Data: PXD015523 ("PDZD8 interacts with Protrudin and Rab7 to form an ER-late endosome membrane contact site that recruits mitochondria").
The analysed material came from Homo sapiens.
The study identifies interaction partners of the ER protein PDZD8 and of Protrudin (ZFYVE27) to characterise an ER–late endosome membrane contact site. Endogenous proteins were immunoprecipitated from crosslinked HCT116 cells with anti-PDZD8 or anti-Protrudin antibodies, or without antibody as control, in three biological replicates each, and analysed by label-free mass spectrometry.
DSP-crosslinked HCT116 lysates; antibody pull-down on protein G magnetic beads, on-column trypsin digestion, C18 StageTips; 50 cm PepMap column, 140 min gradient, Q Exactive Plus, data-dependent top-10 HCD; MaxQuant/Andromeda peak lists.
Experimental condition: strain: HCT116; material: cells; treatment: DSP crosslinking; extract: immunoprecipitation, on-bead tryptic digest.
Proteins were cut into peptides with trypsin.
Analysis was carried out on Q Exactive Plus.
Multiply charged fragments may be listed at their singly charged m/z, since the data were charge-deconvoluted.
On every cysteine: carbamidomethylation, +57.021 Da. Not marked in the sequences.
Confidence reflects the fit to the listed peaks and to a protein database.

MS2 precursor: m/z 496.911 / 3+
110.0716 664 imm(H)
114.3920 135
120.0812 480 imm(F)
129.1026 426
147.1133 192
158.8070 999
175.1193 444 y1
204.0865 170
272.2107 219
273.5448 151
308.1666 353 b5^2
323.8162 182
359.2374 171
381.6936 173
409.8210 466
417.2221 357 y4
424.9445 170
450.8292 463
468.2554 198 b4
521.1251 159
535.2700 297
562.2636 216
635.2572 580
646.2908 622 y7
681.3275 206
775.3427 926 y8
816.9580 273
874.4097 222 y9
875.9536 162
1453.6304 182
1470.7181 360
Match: KTTHFVEGGDAGNR
ID confidence: highly likely, 90%
Other possibilities: none
PTMs: none
Formula: C62H97N21O22
Monoisotopic mass: 1487.7117 Da
Explained intensity: 40%
Bond coverage: 6 of 13
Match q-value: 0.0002
Taxon: Homo sapiens
Observed mass: 1487.711 Da